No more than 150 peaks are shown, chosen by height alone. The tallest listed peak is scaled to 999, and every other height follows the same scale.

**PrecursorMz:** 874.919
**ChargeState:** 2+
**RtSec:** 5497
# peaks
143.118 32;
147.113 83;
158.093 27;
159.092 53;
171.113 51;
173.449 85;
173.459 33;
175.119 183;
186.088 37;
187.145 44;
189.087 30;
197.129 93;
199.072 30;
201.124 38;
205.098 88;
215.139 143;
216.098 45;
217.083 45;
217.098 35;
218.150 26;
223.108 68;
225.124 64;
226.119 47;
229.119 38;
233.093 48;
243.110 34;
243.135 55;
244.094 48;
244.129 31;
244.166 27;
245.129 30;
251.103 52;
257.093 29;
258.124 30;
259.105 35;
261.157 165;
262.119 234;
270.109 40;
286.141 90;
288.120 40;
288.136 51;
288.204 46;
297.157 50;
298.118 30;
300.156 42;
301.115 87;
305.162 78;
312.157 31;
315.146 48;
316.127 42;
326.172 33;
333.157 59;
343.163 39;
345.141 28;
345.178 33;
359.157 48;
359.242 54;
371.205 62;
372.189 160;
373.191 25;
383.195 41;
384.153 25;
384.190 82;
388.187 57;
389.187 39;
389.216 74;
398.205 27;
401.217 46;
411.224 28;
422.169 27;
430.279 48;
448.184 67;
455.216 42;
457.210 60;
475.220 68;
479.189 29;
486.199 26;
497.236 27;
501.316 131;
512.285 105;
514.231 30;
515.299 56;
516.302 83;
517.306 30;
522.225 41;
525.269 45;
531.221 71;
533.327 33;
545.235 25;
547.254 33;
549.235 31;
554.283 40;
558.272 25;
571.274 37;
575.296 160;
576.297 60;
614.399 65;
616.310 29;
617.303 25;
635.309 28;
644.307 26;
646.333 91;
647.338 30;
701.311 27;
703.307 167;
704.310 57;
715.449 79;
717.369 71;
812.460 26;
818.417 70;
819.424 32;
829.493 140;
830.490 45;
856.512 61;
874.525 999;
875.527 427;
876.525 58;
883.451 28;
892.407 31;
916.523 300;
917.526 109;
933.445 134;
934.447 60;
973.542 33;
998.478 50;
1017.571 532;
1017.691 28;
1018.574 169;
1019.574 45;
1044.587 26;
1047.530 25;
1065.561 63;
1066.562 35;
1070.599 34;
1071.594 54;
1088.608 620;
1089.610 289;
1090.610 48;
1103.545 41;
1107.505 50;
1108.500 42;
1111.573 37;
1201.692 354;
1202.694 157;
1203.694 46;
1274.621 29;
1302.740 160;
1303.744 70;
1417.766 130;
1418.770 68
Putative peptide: [Gln->pyro-Glu]-QLYSGNGIDTAAWQNK, very high
Modified residues: cyclisation to pyroglutamate on the N-terminus; Cleavages seen: 13 of 15; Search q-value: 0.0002; From protein: Hep/Hag repeat protein (HMPREF0397_0351, D5RAW6); Position in protein: 247-262; Precursor neutral mass: 1747.823 Da
Peak identities:
147.113 → y1
159.092 → immonium W
197.129 → a2
225.124 → b2
244.129 → y2-NH3
259.105 → internal SGN
261.157 → y2
270.109 → internal DTA-H2O
286.141 → internal GID
288.120 → internal DTA
316.127 → internal SGNG
359.157 → internal DTAA
371.205 → y3-H2O
372.189 → y3-NH3
373.191 → y3-NH3 isotope
388.187 → b3
389.216 → y3
422.169 → internal YSGN
457.210 → b4-H2O
475.220 → b4
514.231 → b5-H2O
558.272 → y4-NH3
575.296 → y4
576.297 → y4 isotope
646.333 → y5
647.338 → y5 isotope
703.307 → b7
704.310 → b7 isotope
717.369 → y6
818.417 → y7
819.424 → y7 isotope
933.445 → y8
934.447 → y8 isotope
1103.545 → y10
1274.621 → y12
Probable second peptide in the scan: FGGADTLATSNTIAAAIR [z=2] - y1 175.119, b2 205.098, b3 262.119, y2 288.204, b4 333.157, y3 359.242, y4 430.279, b5 448.184, y5 501.316, b6 549.235, y6 614.399, y7 715.449, y8 829.493, y9 916.523, y10 1017.571, y11 1088.608, y12 1201.692, y13 1302.740, y14 1417.766

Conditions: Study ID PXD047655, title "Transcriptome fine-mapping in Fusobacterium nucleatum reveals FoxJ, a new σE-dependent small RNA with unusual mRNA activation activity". The origin of the sample is Fusobacterium nucleatum subsp. nucleatum ATCC 23726. Sample conditions: strain: ATCC 23726; material: cells; genome: NZ_CP028109.1. Digestion enzyme: trypsin. Run on Orbitrap Fusion, fragmented with HCD.